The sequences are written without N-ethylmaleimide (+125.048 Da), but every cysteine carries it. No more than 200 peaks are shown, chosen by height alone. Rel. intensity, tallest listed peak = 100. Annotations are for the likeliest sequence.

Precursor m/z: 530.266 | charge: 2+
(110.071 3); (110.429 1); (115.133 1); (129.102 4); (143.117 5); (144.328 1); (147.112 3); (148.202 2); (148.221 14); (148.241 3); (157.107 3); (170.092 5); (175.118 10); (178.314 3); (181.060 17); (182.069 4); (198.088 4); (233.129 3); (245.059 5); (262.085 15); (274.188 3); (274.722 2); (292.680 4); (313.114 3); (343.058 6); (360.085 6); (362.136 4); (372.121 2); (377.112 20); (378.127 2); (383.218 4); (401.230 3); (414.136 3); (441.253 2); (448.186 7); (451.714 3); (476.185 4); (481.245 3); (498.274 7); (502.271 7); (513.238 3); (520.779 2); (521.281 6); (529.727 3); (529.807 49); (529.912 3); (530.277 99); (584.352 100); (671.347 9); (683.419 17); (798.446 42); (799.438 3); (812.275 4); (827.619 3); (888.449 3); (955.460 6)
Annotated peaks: 157.107 y1-H2O, 175.118 y1, 198.088 b2-CH4SO, 245.059 b2-NH3, 262.085 b2, 274.188 y2, 292.680 y5 2+, 313.114 b3-CH4SO, 360.085 b3-NH3, 362.136 M[Oxidation]DV internal, 377.112 b3, 448.186 a4, 476.185 b4, 584.352 y5, 683.419 y6, 798.446 y7
Potential peptides:
1) NM[Oxidation]DVPNVVR: 99%
Modified residues: oxidation on M2; Intensity explained: 45%; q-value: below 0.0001; Precursor neutral mass: 1058.517 Da

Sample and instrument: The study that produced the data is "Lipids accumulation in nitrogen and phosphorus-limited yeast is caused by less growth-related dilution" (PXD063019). The study's record names Yarrowia lipolytica and Rhodotorula toruloides. The proteins underwent trypsin digestion. Ions fragmented via HCD.